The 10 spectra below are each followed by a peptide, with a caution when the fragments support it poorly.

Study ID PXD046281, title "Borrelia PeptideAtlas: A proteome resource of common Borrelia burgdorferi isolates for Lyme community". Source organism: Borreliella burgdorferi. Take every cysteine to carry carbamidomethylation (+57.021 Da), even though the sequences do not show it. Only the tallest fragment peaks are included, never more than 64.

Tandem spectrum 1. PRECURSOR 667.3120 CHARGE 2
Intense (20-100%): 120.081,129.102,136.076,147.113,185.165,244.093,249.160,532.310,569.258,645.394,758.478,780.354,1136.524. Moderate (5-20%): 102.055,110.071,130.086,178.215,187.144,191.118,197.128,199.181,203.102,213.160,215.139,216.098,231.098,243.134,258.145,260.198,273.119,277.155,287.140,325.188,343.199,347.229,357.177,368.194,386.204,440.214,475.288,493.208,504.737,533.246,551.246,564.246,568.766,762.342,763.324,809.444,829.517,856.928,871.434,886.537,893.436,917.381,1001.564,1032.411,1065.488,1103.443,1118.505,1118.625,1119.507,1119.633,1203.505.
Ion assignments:
- 120.08: imm(F)
- 129.10: y1-H2O
- 130.09: y1-NH3
- 147.11: y1
- 203.10: b2
- 260.20: y2
- 343.20: y6-NH3²⁺
- 762.34: b7-H3PO4
ID: TTDFS[+79.9663]N[+0.9840]ILTIK 60%; or TTDFSN[+0.9840]ILT[+79.9663]IK 25%
Localization is not certain.

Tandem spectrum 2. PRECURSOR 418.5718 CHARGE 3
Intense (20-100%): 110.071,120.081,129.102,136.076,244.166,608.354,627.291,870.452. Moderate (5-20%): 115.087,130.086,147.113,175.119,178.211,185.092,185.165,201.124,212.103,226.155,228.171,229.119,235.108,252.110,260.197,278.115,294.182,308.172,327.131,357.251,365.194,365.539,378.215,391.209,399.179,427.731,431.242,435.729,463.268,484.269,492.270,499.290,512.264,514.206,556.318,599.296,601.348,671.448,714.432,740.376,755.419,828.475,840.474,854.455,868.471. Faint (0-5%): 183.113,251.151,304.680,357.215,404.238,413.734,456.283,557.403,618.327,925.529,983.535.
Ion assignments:
- 110.07: imm(H)
- 120.08: imm(F)
- 129.10: y1-H2O
- 130.09: y1-NH3
- 147.11: y1
- 226.16: y2-H2O
- 244.17: y2
- 252.11: internal GGH
- 304.68: y6²⁺
- 308.17: internal GHI
- 357.22: internal KLD
- 357.25: y3
- 365.19: internal GGHI
- 378.22: y7²⁺
- 399.18: internal FGGH
- 435.73: y8²⁺
- 492.27: y9²⁺
- 556.32: y10²⁺
- 608.35: y6
- 755.42: y7
- 870.45: y8
- 983.54: y9
ID: [+42.0106]-VKLDFGGHIPK picked at isotope +1 90%
Calculated mass: 1251.6976 Da

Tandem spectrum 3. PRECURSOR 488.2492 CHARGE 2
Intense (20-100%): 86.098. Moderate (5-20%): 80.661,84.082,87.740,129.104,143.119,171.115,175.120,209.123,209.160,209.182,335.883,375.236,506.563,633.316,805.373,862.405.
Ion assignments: no assignments
ID: no reliable match

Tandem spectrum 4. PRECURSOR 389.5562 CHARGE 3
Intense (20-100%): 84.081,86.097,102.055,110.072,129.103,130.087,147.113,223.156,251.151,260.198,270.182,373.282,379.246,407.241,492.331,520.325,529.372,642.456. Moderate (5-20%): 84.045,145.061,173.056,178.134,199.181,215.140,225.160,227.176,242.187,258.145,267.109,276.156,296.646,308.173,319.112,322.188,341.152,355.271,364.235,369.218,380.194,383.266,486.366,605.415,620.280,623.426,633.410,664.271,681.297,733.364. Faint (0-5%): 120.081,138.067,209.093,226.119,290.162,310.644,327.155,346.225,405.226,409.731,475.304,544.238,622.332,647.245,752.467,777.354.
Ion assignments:
- 84.05: imm(E-H2O)
- 84.08: imm(K-NH3)
- 86.10: imm(L/I)
- 102.06: imm(E)
- 110.07: imm(H)
- 129.10: y1-H2O
- 130.09: y1-NH3
- 147.11: y1
- 242.19: y2-H2O
- 260.20: y2
- 355.27: y3-H2O
- 364.24: internal HLI
- 373.28: y3
- 380.19: internal EHL
- 486.37: y4
- 623.43: y5
- 752.47: y6
ID: [+42.0106]-EN[+0.9840]KEHLILK 85%; or [+42.0106]-ENKEHLILK picked at isotope +1 5%
Deamidation and a 13C precursor both add about 1 Da.
Calculated mass: 1165.6343 Da | Precursor mass error: +10.7 ppm

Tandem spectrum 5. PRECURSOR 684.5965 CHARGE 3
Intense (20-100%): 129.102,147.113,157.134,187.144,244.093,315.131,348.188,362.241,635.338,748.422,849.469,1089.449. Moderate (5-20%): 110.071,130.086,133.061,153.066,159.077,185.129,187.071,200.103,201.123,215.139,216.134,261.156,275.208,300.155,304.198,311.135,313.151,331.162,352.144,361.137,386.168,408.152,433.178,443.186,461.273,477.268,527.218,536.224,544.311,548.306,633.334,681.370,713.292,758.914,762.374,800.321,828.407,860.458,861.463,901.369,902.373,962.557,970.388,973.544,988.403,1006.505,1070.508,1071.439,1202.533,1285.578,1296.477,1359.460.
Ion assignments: no assignments
ID: none found

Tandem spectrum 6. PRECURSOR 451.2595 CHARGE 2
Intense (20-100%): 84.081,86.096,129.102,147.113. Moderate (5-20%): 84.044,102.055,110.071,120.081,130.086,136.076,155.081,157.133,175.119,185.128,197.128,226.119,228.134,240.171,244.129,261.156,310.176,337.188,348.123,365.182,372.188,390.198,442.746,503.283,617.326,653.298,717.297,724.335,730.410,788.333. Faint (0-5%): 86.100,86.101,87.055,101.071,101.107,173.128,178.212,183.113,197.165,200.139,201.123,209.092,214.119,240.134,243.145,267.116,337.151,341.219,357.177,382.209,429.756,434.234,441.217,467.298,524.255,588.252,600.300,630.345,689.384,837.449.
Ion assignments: no assignments
ID: unassigned

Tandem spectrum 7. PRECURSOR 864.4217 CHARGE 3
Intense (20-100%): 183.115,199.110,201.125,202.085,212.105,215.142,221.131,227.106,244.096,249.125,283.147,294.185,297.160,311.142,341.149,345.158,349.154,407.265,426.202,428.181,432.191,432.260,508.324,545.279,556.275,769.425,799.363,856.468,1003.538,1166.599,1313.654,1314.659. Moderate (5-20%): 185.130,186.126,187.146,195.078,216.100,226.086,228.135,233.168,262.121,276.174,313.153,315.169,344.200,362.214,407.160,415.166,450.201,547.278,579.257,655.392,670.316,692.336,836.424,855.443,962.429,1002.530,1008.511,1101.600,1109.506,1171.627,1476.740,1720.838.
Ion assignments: no assignments
ID: no peptide assigned

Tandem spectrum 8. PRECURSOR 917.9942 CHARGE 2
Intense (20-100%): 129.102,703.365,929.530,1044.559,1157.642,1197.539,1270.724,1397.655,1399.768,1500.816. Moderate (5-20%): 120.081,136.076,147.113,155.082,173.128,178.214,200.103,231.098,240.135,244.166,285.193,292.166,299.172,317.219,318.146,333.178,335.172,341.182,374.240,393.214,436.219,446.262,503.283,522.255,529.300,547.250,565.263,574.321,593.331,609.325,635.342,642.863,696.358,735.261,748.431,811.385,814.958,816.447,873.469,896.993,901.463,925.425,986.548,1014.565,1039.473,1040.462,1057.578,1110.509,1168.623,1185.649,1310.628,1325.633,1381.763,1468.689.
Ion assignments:
- 129.10: y1-H2O
- 136.08: imm(Y)
- 147.11: y1
- 317.22: y3
- 374.24: y4
- 503.28: y5
- 574.32: y6
- 703.37: y7
- 814.96: y15²⁺
- 816.45: y8
- 929.53: y9
- 1044.56: y10
- 1157.64: y11
- 1270.72: y12
- 1381.76: y13-H2O
- 1399.77: y13
- 1500.82: y14
ID: [+42.0106]-YKTELIDLLEAEGGIK picked at isotope +1 99%
Calculated mass: 1832.9771 Da

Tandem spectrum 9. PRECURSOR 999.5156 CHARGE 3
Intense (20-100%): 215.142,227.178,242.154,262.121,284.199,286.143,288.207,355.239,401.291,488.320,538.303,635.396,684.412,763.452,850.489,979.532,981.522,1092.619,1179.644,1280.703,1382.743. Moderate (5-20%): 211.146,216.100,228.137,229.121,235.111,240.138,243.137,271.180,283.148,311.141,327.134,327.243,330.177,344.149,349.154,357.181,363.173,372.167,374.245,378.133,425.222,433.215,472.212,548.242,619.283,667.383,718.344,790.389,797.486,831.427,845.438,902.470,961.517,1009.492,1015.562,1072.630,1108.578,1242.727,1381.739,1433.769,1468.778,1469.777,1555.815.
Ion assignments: no assignments
ID: no peptide assigned

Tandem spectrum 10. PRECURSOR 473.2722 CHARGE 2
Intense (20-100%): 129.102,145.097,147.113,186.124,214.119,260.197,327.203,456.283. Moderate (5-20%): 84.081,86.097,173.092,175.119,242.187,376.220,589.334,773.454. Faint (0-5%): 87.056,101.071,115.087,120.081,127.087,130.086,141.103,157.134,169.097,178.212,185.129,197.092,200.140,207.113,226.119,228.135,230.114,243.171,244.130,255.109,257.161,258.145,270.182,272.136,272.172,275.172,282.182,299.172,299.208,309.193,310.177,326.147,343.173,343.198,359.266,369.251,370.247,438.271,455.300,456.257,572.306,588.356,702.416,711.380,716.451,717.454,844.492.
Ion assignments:
- 84.08: imm(K-NH3)
- 86.10: imm(L/I)
- 87.06: imm(N)
- 101.07: imm(Q)
- 129.10: y1-H2O
- 130.09: y1-NH3
- 147.11: y1
- 200.14: internal NL-CO
- 228.14: internal NL
- 242.19: b2
- 243.17: y2-NH3
- 260.20: y2
- 572.31: b5
- 589.33: y5
ID: KIN[+0.9840]SQNLK 90%; or KINSQN[+0.9840]LK 5%
Localization is not certain.
Calculated mass: 944.5291 Da | Precursor mass error: +0.8 ppm